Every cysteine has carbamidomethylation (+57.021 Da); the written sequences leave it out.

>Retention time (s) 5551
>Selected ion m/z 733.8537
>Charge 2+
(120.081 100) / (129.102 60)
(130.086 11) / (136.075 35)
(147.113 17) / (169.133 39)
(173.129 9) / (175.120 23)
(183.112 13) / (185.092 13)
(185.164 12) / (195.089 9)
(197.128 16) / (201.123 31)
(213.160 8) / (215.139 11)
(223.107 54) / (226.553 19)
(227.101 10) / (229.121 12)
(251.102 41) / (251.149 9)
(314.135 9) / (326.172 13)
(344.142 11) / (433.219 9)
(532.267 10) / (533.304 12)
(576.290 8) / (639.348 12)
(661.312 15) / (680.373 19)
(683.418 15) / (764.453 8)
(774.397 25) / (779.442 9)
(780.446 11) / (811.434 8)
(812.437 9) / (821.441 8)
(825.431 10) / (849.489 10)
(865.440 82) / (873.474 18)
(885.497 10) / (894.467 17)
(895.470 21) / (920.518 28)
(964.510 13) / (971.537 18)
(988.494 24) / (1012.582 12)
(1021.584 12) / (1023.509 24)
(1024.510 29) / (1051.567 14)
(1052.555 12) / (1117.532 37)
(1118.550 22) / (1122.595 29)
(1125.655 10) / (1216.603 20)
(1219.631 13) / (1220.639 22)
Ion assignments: [(175.120, "y1"), (532.267, "y4"), (661.312, "y5"), (774.397, "y6"), (873.474, "y7"), (988.494, "y8"), (1117.532, "y9"), (1216.603, "y10"), (251.102, "b2"), (223.107, "a2"), (344.142, "int. VED"), (136.075, "Imm-Y")]
Match: SYVEDVIEDIER (0.99)
PTMs: none | From protein: tRNA (guanine-N(1)-)-methyltransferase C-terminal domain-containing protein (Ferpe_0926, H9UBZ4) | Taxon: Fervidobacterium pennivorans | Neutral mass: 1465.693 Da
Looks chimeric with: VGTDHLLLAMAIVPETTVYR, 3+, precursor 733.73. Ions: y5 639.348, y7 865.440, b9 920.518, y8 964.510, b11 1122.595

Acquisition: Material from Fervidobacterium pennivorans DSM 9078 was analysed. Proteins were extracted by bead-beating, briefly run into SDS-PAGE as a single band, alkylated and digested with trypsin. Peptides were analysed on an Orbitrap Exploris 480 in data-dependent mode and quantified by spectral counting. Conditions of this sample: strain: DSM 9078; genome: CP003260. Digested with trypsin. The measurements were made on Orbitrap Exploris 480.